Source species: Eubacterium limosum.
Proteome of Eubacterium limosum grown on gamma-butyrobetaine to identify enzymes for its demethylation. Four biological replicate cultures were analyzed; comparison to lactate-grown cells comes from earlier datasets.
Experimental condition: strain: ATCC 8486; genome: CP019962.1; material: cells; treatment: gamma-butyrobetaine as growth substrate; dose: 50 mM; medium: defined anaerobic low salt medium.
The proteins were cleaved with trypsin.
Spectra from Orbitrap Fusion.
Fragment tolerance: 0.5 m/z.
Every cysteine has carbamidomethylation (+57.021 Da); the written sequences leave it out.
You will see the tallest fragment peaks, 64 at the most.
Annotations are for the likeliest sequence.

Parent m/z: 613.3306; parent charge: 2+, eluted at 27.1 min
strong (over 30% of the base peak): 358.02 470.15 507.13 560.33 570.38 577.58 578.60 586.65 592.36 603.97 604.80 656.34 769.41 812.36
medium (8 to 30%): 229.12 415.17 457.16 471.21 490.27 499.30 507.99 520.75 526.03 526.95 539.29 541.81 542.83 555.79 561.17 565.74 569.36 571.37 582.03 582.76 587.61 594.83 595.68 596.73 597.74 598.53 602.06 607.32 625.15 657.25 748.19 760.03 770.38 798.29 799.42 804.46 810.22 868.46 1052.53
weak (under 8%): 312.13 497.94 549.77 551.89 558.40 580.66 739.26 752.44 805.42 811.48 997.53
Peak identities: {"312.13": "y2 +HR", "470.15": "y4 +SA", "569.36": "y5 +V", "656.34": "y6 +S", "769.41": "y7 +L", "868.46": "y8 +V", "997.53": "y9 +E", "499.30": "y9 2+", "555.79": "y10 2+ +L", "229.12": "b2 +DL", "358.02": "b3 +E", "457.16": "b4 +V", "570.38": "b5 +L", "752.44": "y7-NH3", "739.26": "b7-NH3", "603.97": "precursor-H2O 2+", "471.21": "y4 13C", "571.37": "b5 13C", "770.38": "y7 13C"}
Candidate peptides: {"DLEVLSVSAHR": "99%"}
Modifications: none | Elemental formula: C52H88N16O18 | Calculated monoisotopic mass: 1224.6463 Da | Matched intensity: 32% | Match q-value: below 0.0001 | Measured neutral mass: 1224.647 Da